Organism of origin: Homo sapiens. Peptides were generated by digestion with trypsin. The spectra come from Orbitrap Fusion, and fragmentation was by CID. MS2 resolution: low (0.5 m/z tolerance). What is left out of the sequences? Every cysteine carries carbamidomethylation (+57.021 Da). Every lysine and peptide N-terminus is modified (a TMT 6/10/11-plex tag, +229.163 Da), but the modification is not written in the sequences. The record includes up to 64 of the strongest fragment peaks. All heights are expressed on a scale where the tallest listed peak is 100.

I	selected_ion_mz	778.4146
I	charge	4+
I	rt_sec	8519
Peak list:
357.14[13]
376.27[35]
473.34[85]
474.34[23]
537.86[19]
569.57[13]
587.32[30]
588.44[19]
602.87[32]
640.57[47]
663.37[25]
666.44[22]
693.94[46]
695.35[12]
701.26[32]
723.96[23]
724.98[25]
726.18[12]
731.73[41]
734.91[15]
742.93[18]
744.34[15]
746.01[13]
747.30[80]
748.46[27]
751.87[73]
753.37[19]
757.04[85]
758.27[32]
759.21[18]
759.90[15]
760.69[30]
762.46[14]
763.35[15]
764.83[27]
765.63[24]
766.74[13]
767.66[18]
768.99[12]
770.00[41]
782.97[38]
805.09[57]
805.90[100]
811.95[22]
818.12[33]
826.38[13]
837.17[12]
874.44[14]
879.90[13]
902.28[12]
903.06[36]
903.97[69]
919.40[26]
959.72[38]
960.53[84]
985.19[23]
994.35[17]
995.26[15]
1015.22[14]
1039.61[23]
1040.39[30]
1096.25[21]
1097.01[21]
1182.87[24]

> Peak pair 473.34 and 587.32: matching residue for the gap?
A residue mass of 114.04, that of asparagine (N), matches the observed gap of 113.98.

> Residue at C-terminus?
Lysine, i.e. K.

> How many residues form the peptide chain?
22 residues in total.

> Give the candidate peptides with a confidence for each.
{"AKESAEPMSGYPVICITACNPK": "firm, 99%"}

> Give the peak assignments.
y1 = 376.27 | y2 = 473.34 | y2 M+1 = 474.34 | b6²⁺ = 537.86 | y3 = 587.32 | b9²⁺ = 695.35 | b10²⁺ = 723.96 | y4 = 747.30 | y4 M+1 = 748.46 | y11²⁺ = 751.87 | b11²⁺ = 805.90 | b4 = 874.44 | b13²⁺ = 903.97 | y6 = 919.40 | b16²⁺ = 1097.01 | b18²⁺ = 1182.87